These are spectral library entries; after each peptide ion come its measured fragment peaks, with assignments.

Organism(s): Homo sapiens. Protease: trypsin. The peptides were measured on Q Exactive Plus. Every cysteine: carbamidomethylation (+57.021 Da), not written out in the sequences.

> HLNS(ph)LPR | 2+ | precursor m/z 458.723
120.081,5
129.102,7
133.060,5
136.073,7
153.077,10
158.092,7 (y(1)-NH3)
167.055,6
175.119,22 (y(1))
181.071,15
217.082,3
223.155,14 (a(2))
225.042,7
239.094,6
245.076,6
249.134,8
251.150,18 (b(2))
272.171,29 (y(2))
273.642,9
277.128,7
294.155,6
299.061,6
320.170,6
330.183,52
348.165,8 (b(3)-NH3)
355.197,3
365.191,11 (b(3))
379.718,6
388.231,38
392.707,7
397.237,5
401.220,100
409.733,58 (precursor-H3PO4^2)
418.740,16
454.276,15 (y(4)-H3PO4)
464.262,9
525.313,36
590.304,6
599.330,6
619.353,9
638.398,19
How sure: 95%

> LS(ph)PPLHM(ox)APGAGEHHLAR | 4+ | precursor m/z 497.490
167.081,83
175.119,19 (y(1))
183.113,16 (b(2)-H3PO4)
195.076,31
246.156,11 (y(2))
248.652,13 (y(4)^2)
251.149,9 (internal LH)
281.088,9 (b(2))
292.129,15
317.182,39 (y(5)^2)
349.183,13
359.238,23 (y(3))
445.893,14
446.229,16
448.723,12
467.225,12 (y(13)^3)
474.242,18 (y(9)^2)
488.269,10
514.273,12
515.935,13
522.769,100 (y(10)^2)
537.270,12 (y(15)^3)
542.272,13
548.293,19
558.290,24 (y(11)^2)
569.622,12 (y(16)^3)
580.628,14
580.965,22
599.805,14 (y(12)-CH4SO^2)
602.295,11
631.806,10 (y(12)^2)
633.357,21 (y(5))
668.334,21 (y(13)-CH4SO^2)
700.332,14 (y(13)^2)
773.404,17 (y(15)-CH4SO^2)
805.401,20 (y(15)^2)
819.421,16 (y(7))
947.478,13 (y(9))
1044.535,35 (y(10))
1115.569,15 (y(11))
How sure: 99%

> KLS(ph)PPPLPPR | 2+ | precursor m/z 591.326
120.081,17
129.102,30
136.065,50
139.086,5
147.113,8
152.056,65
167.081,15
173.334,7
175.119,7 (y(1))
235.107,31
242.186,19 (b(2))
264.133,26
269.106,6
278.149,5
281.197,6
290.182,4 (y(5)^2)
293.198,5
301.187,6
311.207,24 (b(3)-H3PO4)
331.196,19
338.710,21 (y(6)^2)
350.164,6
361.162,25
363.206,8
369.223,14 (y(3))
380.201,5
387.235,25 (y(7)^2)
392.670,4
432.219,5
478.294,5 (y(9)-H3PO4^2)
492.202,26
494.771,5
542.338,20 (precursor-H3PO4^2)
559.320,7
579.360,22 (y(5))
676.410,24 (y(6))
725.394,29
753.403,16
773.463,100 (y(7))
842.487,26 (y(8)-H3PO4)
How sure: 99%

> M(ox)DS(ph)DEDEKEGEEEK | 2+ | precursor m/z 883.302
129.102,26 (y(1)-H2O)
130.085,12 (y(1)-NH3)
136.061,10
147.113,16 (y(1))
152.056,10
153.391,2
199.071,11 (b(2)-CH4SO)
240.133,11
245.077,3 (internal DE)
258.144,17 (y(2)-H2O)
259.092,2 (internal EE)
263.068,14 (b(2))
268.092,4
276.154,24 (y(2))
293.945,2
302.080,3
306.048,4
309.604,2
314.095,3
332.089,6 (b(3)-H3PO4)
387.186,12 (y(3)-H2O)
397.537,3
405.197,10 (y(3))
429.123,10
480.208,3
591.260,31 (y(5))
694.278,8
703.282,100 (y(6)-NH3)
720.302,19 (y(6))
802.311,45
834.311,64 (precursor-H3PO4^2)
844.035,12
844.378,18
844.704,14
850.042,43
850.375,38
850.707,20
977.437,22 (y(8))
1336.534,15 (y(11))
How sure: 99%

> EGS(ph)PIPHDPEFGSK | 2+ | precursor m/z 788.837
129.102,7 (y(1)-H2O)
147.112,6 (y(1))
167.081,7
183.149,16 (internal PI-CO)
207.123,3 (internal PH-CO)
211.143,3 (internal PI)
235.119,14 (internal PH)
238.081,3
252.170,9
256.092,4 (b(3)-H3PO4)
280.165,15
291.166,8 (y(3))
307.139,10
332.133,3
335.134,29
350.145,17 (internal PHD)
353.145,5 (b(4)-H3PO4)
354.070,3 (b(3))
420.223,25 (y(4)-H2O)
438.234,27 (y(4))
458.712,11 (y(8)^2)
463.704,4
466.229,9 (b(5)-H3PO4)
498.233,4 (y(9)-H2O^2)
507.237,66 (y(9)^2)
518.199,10
576.241,7 (internal PHDPE)
612.307,8 (y(11)^2)
629.301,4
646.315,16 (y(6)-H2O)
664.328,77 (y(6))
723.308,7 (internal PHDPEF)
730.843,17
739.846,14 (precursor-H3PO4^2)
779.352,22 (y(7))
797.354,6
815.365,6 (b(8)-H3PO4)
916.413,10 (y(8))
995.455,12 (y(9)-H2O)
1013.466,100 (y(9))
How sure: 99%